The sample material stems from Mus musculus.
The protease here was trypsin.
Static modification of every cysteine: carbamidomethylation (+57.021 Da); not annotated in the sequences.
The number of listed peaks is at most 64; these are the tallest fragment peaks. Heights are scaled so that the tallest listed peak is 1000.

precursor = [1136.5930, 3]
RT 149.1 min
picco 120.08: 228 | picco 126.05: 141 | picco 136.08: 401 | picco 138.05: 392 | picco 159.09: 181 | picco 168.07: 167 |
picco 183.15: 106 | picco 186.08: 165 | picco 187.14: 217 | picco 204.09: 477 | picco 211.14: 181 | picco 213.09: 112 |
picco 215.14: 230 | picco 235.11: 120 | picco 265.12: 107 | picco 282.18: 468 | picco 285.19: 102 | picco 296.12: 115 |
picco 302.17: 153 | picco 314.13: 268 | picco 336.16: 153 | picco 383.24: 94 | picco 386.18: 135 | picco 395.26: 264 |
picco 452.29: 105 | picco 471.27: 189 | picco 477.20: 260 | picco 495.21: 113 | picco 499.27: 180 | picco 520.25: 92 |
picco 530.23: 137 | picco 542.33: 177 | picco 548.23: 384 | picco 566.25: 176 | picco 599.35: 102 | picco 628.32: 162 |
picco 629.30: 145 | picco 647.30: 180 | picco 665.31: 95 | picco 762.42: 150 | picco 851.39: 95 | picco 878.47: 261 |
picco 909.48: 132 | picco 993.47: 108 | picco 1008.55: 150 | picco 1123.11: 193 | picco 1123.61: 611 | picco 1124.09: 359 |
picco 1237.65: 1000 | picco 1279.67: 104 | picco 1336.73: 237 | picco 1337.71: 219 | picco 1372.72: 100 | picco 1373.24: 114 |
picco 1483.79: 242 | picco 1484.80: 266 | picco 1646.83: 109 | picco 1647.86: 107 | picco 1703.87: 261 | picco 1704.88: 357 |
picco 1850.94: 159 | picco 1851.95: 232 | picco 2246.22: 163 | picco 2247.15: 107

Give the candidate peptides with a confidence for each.
ETTYAVWAAGIPLALFGYFVPYVHLMNHVK
Match probability: 0.99

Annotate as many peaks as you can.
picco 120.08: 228 imm F | picco 126.05: 141 ? | picco 136.08: 401 imm Y | picco 138.05: 392 ? | picco 159.09: 181 imm W | picco 168.07: 167 ? |
picco 183.15: 106 int IP-28 | picco 186.08: 165 ? | picco 187.14: 217 ? | picco 204.09: 477 ? | picco 211.14: 181 int IP | picco 213.09: 112 b2-18 |
picco 215.14: 230 ? | picco 235.11: 120 int YA | picco 265.12: 107 int TY | picco 282.18: 468 int PLA | picco 285.19: 102 ? | picco 296.12: 115 ? |
picco 302.17: 153 ? | picco 314.13: 268 b3-18 | picco 336.16: 153 int TYA | picco 383.24: 94 y3 | picco 386.18: 135 int WAAG | picco 395.26: 264 int IPLA |
picco 452.29: 105 ? | picco 471.27: 189 ? | picco 477.20: 260 b4-18 | picco 495.21: 113 b4 | picco 499.27: 180 ? | picco 520.25: 92 ? |
picco 530.23: 137 ? | picco 542.33: 177 int PLALF | picco 548.23: 384 b5-18 | picco 566.25: 176 b5 | picco 599.35: 102 ? | picco 628.32: 162 y5 |
picco 629.30: 145 ? | picco 647.30: 180 b6-18 | picco 665.31: 95 b6 | picco 762.42: 150 ? | picco 851.39: 95 b7 | picco 878.47: 261 y7 |
picco 909.48: 132 ? | picco 993.47: 108 b9 | picco 1008.55: 150 ? | picco 1123.11: 193 y19^2+ | picco 1123.61: 611 ? | picco 1124.09: 359 ? |
picco 1237.65: 1000 y10 | picco 1279.67: 104 ? | picco 1336.73: 237 y11 | picco 1337.71: 219 ? | picco 1372.72: 100 ? | picco 1373.24: 114 ? |
picco 1483.79: 242 y12 | picco 1484.80: 266 y12 13C | picco 1646.83: 109 y13 | picco 1647.86: 107 ? | picco 1703.87: 261 y14 | picco 1704.88: 357 b16 |
picco 1850.94: 159 y15 | picco 1851.95: 232 y15 13C | picco 2246.22: 163 ? | picco 2247.15: 107 ?

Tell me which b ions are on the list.
b4, b5, b6, b7, b9 and b16.